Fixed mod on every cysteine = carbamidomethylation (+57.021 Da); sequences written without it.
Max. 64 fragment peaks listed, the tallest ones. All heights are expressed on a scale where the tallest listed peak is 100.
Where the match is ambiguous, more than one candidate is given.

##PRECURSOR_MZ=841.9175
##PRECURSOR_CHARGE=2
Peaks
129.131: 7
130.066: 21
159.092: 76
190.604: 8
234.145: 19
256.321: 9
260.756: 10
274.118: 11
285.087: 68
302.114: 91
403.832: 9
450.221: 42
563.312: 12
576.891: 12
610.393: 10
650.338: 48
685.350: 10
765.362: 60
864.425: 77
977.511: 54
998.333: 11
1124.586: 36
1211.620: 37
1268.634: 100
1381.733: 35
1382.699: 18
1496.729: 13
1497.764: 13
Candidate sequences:
  WDLGSFLVDSLSESK | secure, 99%
Calculated mass: 1681.8199 Da
Error: +0.3 ppm
Bond coverage: 12 of 14
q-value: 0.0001
Protein's organism: Trichoplusia ni
Measured neutral mass: 1681.820 Da
Ion assignments: 1268.634 y12; 302.114 b2; 864.425 y8; 159.092 imm(W); 765.362 y7; 977.511 y9; 650.338 y6; 450.221 y4; 1211.620 y11; 1124.586 y10; 1381.733 y13; 234.145 y2; 1496.729 y14; 563.312 y5; 274.118 a2

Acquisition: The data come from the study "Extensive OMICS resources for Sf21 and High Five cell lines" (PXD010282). Organisms in this study: Spodoptera frugiperda and Trichoplusia ni. Experimental condition: strain: High Five; material: cells; extract: tryptic peptides, high pH reversed-phase prefractionated; method: MaxQuant Andromeda peak list, HCD FTMS. Proteins were subjected to digestion with trypsin. Multiply charged fragments may be listed at their singly charged m/z, since the data were charge-deconvoluted.